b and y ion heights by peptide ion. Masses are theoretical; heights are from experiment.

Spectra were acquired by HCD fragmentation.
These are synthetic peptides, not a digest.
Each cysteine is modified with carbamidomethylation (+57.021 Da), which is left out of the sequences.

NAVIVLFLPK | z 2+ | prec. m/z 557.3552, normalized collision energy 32
<peaks>
147.1128,8 (y1)
186.0873,74 (b2)
244.1656,69 (y2)
285.1557,100 (b3)
357.2496,22 (y3)
398.2398,10 (b4)
415.2809,2 (y7++)
497.3082,3 (b5)
504.3181,17 (y4)
610.3923,1 (b6)
617.4021,26 (y5)
716.4705,61 (y6)
829.5546,88 (y7)
928.6230,39 (y8)
999.6601,2 (y9)
</peaks>

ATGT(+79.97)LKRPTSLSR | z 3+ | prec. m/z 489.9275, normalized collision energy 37
<peaks>
173.0921,19 (b2)
175.1190,53 (y1)
262.1510,7 (y2)
375.2350,10 (y3)
408.7379,27 (y7++)
462.2671,16 (y4)
472.7854,100 (y8++)
529.3275,100 (y9++)
563.3148,12 (y5)
647.3318,7 (b12++)
660.3675,65 (y6)
</peaks>

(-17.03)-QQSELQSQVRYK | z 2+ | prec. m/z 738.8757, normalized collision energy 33
<peaks>
147.1128,13 (y1)
240.0979,32 (b2)
310.1761,12 (y2)
327.1299,47 (b3)
454.7511,6 (y7++)
456.1725,58 (b4)
466.2773,34 (y3)
511.2931,18 (y8++)
565.3456,22 (y4)
569.2566,19 (b5)
575.8144,5 (y9++)
619.3304,16 (y10++)
693.4042,21 (y5)
697.3151,3 (b6)
780.4363,100 (y6)
784.3472,4 (b7)
908.4948,75 (y7)
1011.4742,1 (b9)
1021.5789,35 (y8)
1150.6215,6 (y9)
1167.5753,9 (b10)
1237.6536,7 (y10)
1330.6385,3 (b11)
</peaks>

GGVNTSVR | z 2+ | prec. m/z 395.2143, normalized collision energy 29
<peaks>
115.0502,5 (b2)
175.1190,14 (y1)
214.1186,14 (b3)
274.1874,5 (y2)
328.1616,3 (b4)
361.2194,20 (y3)
462.2671,35 (y4)
576.3100,100 (y5)
675.3784,4 (y6)
</peaks>

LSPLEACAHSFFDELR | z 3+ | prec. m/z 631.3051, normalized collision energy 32
<peaks>
175.1190,12 (y1)
201.1234,31 (b2)
288.2030,38 (y2)
417.2456,25 (y3)
525.7538,12 (y8++)
532.2725,12 (y4)
641.2877,19 (y10++)
676.8062,44 (y11++)
679.3409,12 (y5)
741.3275,100 (y12++)
797.8696,81 (y13++)
826.4094,19 (y6)
846.3959,56 (y14++)
889.9120,6 (y15++)
913.4414,50 (y7)
1050.5004,25 (y8)
1121.5375,12 (y9)
</peaks>

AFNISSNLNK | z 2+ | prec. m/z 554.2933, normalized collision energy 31
<peaks>
147.1128,7 (y1)
219.1128,41 (b2)
261.1557,20 (y2)
333.1557,46 (b3)
374.2398,7 (y3)
446.2398,4 (b4)
488.2827,8 (y4)
533.2719,2 (b5)
575.3148,36 (y5)
662.3468,100 (y6)
775.4308,36 (y7)
889.4738,71 (y8)
</peaks>

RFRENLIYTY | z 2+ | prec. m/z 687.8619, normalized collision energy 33
<peaks>
182.0812,42 (y1)
283.1288,82 (y2)
304.1768,6 (b2)
352.1854,33 (b5++)
408.7274,51 (b6++)
446.1922,12 (y3)
460.2779,16 (b3)
465.2694,91 (b7++)
546.8011,100 (b8++)
589.3205,10 (b4)
597.3250,60 (b9++)
816.4475,9 (b6)
929.5316,14 (b7)
1092.5948,4 (b8)
1218.6154,9 (y9)
</peaks>

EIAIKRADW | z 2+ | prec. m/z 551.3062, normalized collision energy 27
<peaks>
205.0972,23 (y1)
243.1339,26 (b2)
314.1711,25 (b3)
320.1241,5 (y2)
394.7243,9 (y6++)
427.2551,4 (b4)
430.2429,83 (y7++)
449.2613,73 (b8++)
486.7849,40 (y8++)
547.2623,22 (y4)
675.3573,61 (y5)
782.4883,3 (b7)
788.4413,36 (y6)
859.4785,100 (y7)
897.5153,15 (b8)
</peaks>

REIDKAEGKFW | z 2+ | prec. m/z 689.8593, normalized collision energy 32
<peaks>
205.0972,16 (y1)
286.1510,3 (b2)
352.1656,28 (y2)
399.2350,4 (b3)
421.7220,5 (b7++)
480.2605,4 (y3)
514.2802,100 (b9++)
537.2820,8 (y4)
587.8144,83 (b10++)
642.3569,11 (b5)
713.3940,9 (b6)
842.4366,28 (b7)
865.4567,7 (y7)
899.4581,17 (b8)
1027.5531,32 (b9)
</peaks>

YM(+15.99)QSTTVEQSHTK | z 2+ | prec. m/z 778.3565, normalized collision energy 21
<peaks>
248.1605,12 (y2)
311.1060,75 (b2)
385.2194,15 (y3)
439.1646,27 (b3)
472.2514,25 (y4)
526.1966,18 (b4)
600.3100,15 (y5)
623.3071,48 (y11++)
627.2443,15 (b5)
696.8248,40 (y12++)
705.3037,15 (b12++)
729.3526,77 (y6)
827.3604,15 (b7)
828.4210,25 (y7)
929.4687,48 (y8)
1030.5164,45 (y9)
1084.4615,10 (b9)
1117.5483,52 (y10)
1245.6069,100 (y11)
1308.5525,20 (b11)
</peaks>

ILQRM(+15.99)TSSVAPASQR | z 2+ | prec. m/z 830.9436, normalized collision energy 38
<peaks>
175.1190,82 (y1)
227.1754,18 (b2)
303.1775,18 (y2)
355.2340,9 (b3)
511.3351,27 (b4)
558.2994,64 (y5)
629.3365,55 (y6)
728.4050,27 (y7)
815.4370,27 (y8)
902.4690,100 (y9)
1003.5167,64 (y10)
1103.5878,9 (b10)
</peaks>

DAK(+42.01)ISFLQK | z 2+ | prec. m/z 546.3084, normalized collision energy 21
<peaks>
147.1128,10 (y1)
187.0713,9 (b2)
275.1714,6 (y2)
357.1768,100 (b3)
388.2554,5 (y3)
453.2764,72 (y7++)
470.2609,23 (b4)
488.7949,9 (y8++)
535.3239,10 (y4)
557.2930,4 (b5)
622.3559,74 (y5)
704.3614,2 (b6)
735.4399,83 (y6)
817.4454,4 (b7)
905.5455,13 (y7)
945.5040,3 (b8)
</peaks>

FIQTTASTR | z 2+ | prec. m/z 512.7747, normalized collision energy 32
<peaks>
175.1190,6 (y1)
261.1598,16 (b2)
268.1454,1 (y5++)
276.1666,4 (y2)
363.1987,12 (y3)
382.6985,3 (y7++)
389.2183,7 (b3)
434.2358,16 (y4)
535.2834,24 (y5)
636.3311,59 (y6)
764.3897,100 (y7)
877.4738,5 (y8)
</peaks>

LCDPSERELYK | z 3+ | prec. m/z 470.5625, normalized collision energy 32
<peaks>
147.1128,30 (y1)
274.1220,9 (b2)
310.1761,14 (y2)
389.1489,4 (b3)
423.2602,2 (y3)
462.7429,4 (y7++)
494.2137,4 (b8++)
511.2693,100 (y8++)
552.3028,11 (y4)
568.7828,11 (y9++)
648.7981,26 (y10++)
708.4039,2 (y5)
837.4465,3 (y6)
924.4785,10 (y7)
987.4200,7 (b8)
1021.5313,21 (y8)
</peaks>